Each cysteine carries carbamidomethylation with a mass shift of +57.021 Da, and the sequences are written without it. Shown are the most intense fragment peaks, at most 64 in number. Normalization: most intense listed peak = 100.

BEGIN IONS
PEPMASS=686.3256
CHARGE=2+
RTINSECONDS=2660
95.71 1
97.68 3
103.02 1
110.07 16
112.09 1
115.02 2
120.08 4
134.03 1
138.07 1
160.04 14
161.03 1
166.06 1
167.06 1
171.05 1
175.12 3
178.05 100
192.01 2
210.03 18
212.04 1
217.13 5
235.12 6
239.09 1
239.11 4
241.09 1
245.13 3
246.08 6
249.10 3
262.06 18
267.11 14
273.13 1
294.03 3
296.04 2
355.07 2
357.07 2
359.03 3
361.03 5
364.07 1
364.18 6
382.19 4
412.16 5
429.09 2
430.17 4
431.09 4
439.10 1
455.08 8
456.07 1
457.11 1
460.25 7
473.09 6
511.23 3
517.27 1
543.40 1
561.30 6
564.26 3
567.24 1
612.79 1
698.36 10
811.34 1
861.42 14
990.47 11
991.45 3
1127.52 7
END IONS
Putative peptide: FPHEYHTPTSR [firm, 99%]
Modifications: none | Chemical formula: C62H86N18O18 | Theoretical neutral mass: 1370.6367 Da | Mass error: -0.1 ppm | Explained intensity: 31% | Bonds covered: 8 of 10 | Measured neutral mass: 1370.637 Da | Residues the ladder does not order: P8-S10
Fragment matches: 110.07 -> Imm-H | 861.42 -> y7 | 990.47 -> y8 | 698.36 -> y6 | 460.25 -> y4 | 1127.52 -> y9 | 561.30 -> y5 | 364.18 -> b3-H2O | 217.13 -> a2 | 412.16 -> internal HEY-H2O | 382.19 -> b3 | 120.08 -> Imm-F | 430.17 -> internal HEY | 175.12 -> y1 | 245.13 -> b2 | 564.26 -> y9(2+) | 511.23 -> b4 | 811.34 -> b6 | 612.79 -> y10(2+) | 112.09 -> Imm-R-NH3

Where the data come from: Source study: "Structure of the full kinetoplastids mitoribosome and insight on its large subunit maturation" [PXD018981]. The study covers Leishmania tarentolae and Trypanosoma cruzi cruzi. The protein sample was treated with trypsin for digestion. These are HCD spectra acquired on Q Exactive.